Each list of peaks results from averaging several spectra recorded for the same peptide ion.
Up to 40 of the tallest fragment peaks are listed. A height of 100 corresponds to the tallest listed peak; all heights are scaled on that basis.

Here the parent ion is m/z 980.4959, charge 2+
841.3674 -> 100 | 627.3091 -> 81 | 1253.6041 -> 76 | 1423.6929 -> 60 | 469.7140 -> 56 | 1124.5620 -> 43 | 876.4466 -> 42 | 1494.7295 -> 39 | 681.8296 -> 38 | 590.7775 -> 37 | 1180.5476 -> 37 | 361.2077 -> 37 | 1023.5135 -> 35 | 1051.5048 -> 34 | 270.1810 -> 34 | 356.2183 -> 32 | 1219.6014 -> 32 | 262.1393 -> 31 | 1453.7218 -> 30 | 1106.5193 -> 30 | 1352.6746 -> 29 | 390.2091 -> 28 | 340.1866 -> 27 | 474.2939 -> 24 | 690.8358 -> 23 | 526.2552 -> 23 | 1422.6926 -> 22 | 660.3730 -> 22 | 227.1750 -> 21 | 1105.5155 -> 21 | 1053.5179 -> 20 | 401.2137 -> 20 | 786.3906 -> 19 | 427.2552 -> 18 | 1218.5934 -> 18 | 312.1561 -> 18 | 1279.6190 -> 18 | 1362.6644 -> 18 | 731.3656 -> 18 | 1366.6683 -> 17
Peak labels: y7 = 786.3906
First choice: DSVLLVVDAFDGPMPQTR [60%] / anything else [40%]

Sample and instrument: Source organism: Escherichia coli. Which fragmentation method? HCD.